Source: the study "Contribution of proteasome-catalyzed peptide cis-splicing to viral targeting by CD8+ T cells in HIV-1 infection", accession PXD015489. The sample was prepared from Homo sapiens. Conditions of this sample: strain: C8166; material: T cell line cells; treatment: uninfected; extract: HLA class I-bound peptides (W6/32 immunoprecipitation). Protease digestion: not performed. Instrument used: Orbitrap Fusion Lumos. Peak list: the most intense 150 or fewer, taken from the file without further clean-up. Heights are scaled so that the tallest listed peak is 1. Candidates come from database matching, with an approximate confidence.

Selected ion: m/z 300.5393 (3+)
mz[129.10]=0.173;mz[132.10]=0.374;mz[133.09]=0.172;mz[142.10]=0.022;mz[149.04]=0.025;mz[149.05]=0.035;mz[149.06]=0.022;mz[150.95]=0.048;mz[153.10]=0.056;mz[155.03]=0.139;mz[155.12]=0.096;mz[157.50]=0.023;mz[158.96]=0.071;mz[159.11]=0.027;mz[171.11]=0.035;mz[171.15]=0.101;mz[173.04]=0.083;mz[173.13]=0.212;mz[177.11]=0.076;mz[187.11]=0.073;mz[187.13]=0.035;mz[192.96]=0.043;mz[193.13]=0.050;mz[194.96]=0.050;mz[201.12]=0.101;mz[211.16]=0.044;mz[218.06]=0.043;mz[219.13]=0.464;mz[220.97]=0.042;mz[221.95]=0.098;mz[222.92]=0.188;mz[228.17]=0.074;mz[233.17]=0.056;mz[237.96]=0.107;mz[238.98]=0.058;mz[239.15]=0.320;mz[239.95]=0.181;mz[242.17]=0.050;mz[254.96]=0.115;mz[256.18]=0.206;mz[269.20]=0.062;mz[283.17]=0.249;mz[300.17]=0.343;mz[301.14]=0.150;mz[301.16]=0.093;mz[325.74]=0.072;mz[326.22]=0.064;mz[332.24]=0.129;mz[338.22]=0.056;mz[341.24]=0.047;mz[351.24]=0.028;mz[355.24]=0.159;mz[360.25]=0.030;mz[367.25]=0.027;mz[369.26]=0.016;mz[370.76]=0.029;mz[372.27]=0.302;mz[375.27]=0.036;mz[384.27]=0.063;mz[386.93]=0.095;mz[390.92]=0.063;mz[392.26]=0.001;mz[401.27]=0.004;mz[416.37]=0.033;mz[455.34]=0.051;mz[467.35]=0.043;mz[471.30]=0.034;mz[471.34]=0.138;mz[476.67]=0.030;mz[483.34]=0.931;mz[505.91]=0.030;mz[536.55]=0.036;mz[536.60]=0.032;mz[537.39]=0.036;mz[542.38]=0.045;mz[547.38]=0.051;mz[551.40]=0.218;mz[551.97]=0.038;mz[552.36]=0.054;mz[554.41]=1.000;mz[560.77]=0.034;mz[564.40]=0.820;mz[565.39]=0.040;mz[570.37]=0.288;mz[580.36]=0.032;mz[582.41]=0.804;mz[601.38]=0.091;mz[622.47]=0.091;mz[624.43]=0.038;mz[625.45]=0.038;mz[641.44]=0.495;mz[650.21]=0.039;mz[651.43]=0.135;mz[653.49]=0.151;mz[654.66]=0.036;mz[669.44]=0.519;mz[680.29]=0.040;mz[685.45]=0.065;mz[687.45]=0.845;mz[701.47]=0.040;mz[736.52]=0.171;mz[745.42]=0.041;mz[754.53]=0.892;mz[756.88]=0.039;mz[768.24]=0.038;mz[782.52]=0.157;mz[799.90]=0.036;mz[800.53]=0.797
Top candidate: VVRVKVSL
Certainty: 99%
Mods: none
Theoretical neutral mass: 898.5964 Da
Error: -0.4 ppm
Share of listed intensity explained: 38%
Bond coverage: 6 of 7
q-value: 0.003
Protein: Copper-transporting ATPase 2 (ATP7B, P35670)
Observed mass: 898.596 Da
Order taken from the database: V4-K5
Annotated peaks:
- 132.10: y1
- 219.13: y2
- 701.47: y6
- 351.24: y6^2
- 800.53: y7
- 355.24: b3
- 582.41: b5
- 341.24: b6^2
- 201.12: y2-H2O
- 782.52: y7-H2O
- 392.26: y7-NH3^2
- 338.22: b3-NH3
- 564.40: b5-H2O
- 332.24: b6-H2O^2
- 171.15: a2
- 554.41: a5
- 384.27: internal RVK
- 483.34: internal VRVK